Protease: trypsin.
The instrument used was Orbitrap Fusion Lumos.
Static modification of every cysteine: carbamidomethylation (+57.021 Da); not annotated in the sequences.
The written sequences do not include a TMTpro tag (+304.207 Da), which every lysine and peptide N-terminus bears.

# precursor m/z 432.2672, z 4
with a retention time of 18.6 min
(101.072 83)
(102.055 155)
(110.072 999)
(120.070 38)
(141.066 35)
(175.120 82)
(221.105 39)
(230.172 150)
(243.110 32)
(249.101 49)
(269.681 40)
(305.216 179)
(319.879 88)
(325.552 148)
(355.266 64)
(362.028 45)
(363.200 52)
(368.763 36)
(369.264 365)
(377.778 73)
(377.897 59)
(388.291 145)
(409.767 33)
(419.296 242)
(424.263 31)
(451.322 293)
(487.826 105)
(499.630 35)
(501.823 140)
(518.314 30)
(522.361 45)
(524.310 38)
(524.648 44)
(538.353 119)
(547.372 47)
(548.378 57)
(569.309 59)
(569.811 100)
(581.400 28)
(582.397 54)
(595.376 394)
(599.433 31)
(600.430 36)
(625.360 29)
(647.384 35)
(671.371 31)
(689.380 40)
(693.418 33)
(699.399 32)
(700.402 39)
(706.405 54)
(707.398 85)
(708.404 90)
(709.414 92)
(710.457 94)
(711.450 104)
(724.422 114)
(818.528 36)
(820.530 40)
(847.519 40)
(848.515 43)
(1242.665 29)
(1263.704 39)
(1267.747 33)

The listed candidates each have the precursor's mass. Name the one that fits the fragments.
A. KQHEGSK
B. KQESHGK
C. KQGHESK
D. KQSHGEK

A, KQHEGSK.

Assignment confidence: confident
Peaks accounted for: 451.322 -> y1 | 538.353 -> y2 | 269.681 -> y2^2+ | 595.376 -> y3 | 724.422 -> y4 | 369.264 -> b1^2+ | 501.823 -> b3^2+ | 377.897 -> b4^3+ | 706.405 -> y4-H2O | 707.398 -> y4-NH3 | 101.072 -> immonium Q | 102.055 -> immonium E | 110.072 -> immonium H | 305.216 -> intact tag